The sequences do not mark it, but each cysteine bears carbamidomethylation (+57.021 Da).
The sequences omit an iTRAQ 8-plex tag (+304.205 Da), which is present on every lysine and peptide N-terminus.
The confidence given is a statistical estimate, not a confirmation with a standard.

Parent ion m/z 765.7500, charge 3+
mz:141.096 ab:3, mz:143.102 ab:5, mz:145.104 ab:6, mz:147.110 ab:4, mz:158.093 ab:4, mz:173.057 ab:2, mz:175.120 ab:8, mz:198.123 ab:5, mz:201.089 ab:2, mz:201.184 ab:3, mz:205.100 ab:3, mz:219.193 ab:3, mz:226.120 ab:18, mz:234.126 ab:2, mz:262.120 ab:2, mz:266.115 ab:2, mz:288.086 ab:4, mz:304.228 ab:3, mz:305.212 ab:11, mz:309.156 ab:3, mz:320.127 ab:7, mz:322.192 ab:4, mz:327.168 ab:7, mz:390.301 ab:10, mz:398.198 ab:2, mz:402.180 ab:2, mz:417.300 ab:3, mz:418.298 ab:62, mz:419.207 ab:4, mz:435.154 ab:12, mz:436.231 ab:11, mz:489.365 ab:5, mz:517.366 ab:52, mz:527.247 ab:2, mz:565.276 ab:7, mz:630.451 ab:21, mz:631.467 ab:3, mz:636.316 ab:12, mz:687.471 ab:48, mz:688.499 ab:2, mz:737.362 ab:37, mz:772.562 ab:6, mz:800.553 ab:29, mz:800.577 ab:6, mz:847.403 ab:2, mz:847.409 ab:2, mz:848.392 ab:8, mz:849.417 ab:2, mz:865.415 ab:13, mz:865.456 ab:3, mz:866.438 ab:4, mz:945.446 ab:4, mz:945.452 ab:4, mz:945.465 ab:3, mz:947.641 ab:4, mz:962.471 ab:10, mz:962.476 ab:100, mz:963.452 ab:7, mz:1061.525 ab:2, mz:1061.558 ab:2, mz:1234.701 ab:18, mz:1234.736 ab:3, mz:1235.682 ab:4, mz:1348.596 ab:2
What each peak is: 175.120: y1+ +R | 322.192: y2+ +F | 436.231: y3+ +N | 565.276: y4+ +E | 636.316: y5+ +A | 737.362: y6+ +T | 865.415: y7+ +Q | 962.471: y8+ +P | 1061.525: y9+ +V | 1348.596: y12+ +GDD | 418.298: b1+ +I | 517.366: b2+ +V | 630.451: b3+ +I | 687.471: b4+ +G | 800.553: b5+ +L | 947.641: b6+ +F | 1234.701: b9+ +GDD | 158.093: y1-NH3+ | 419.207: y3-NH3+ | 847.403: y7-H2O+ | 848.392: y7-NH3+ | 945.446: y8-NH3+ | 390.301: a1+ | 489.365: a2+ | 772.562: a5+ | 173.057: int(GD) | 198.123: int(PQ-CO) | 201.089: int(AE) | 205.100: int(FG) | 226.120: int(PQ) | 234.126: int(NF-CO) | 262.120: int(NF) | 288.086: int(GDD) | 309.156: int(PQT-H2O) | 320.127: int(FGD) | 327.168: int(PQT) | 435.154: int(FGDD) | 527.247: int(PQTAE) | 305.212: tag ion
Proposed sequence: IVIGLFGDDVPQTAENFR - 99%
Mods: only the fixed ones
Formula: C97[13C]7H163N26[15N]O31
Theoretical neutral mass: 2294.2214 Da
Error: +3.0 ppm
Bonds covered: 15 of 17
Measured neutral mass: 2294.228 Da
Residues whose order the peaks leave open: G7-D9

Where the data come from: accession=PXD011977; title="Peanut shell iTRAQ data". The biological source of the sample is Arachis hypogaea. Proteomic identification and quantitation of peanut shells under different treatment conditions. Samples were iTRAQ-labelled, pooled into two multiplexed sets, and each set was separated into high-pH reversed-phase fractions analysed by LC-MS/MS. Enzymatic digestion was performed using trypsin. The experiment used TripleTOF 5600 as its mass spectrometer.